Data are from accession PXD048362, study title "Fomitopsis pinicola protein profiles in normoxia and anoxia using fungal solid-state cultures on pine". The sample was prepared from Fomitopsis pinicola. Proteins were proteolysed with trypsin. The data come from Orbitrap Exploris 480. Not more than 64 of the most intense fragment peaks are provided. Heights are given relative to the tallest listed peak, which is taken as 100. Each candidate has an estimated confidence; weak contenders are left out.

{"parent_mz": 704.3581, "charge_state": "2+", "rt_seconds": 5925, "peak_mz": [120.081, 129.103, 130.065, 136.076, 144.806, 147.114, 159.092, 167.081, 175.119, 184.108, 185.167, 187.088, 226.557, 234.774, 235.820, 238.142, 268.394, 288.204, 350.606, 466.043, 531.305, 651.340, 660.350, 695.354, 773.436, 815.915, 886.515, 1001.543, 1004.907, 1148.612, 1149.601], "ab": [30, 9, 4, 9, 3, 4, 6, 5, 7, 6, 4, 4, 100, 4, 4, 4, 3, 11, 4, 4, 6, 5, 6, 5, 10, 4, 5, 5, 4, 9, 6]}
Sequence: QMFDLLEGWLR
Confidence in the match: very strong, 99%
Elemental formula: C65H98N16O17S
Theoretical neutral mass: 1406.7017 Da
Precursor mass error: -0.0 ppm
Explained intensity: 35%
Precursor neutral mass: 1406.702 Da
Stretches of unproven order: Q1-M2, G8-W9
Peak annotations:
imm. F	120.081
imm. W	159.092
y1	175.119
y2	288.204
y4	531.305
y5	660.350
precursor-H2O^2	695.354
y6	773.436
y7	886.515
y8	1001.543
y9	1148.612